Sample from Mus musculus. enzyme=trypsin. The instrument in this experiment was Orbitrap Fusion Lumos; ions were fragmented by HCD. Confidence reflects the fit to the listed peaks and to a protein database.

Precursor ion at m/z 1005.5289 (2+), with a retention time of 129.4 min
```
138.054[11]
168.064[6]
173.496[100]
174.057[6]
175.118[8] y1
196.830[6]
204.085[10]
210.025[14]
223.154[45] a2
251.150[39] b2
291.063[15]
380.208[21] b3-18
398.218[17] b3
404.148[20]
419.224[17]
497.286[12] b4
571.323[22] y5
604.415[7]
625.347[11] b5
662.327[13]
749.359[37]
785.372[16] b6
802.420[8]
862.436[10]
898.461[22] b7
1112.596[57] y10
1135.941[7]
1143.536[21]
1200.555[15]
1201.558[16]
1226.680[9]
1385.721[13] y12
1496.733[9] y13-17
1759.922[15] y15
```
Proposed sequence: HIFVQC[Carbamidomethyl]LPTITEPAIDR
Probability correct: 0.99
Modifications: carbamidomethylation on C6
Monoisotopic mass: 2009.0404 Da
Cleavages seen: 8 of 16
Protein's organism: Mus musculus
Neutral mass: 2009.043 Da
Order taken from the database: H1-I2, P8-E12, P13-D16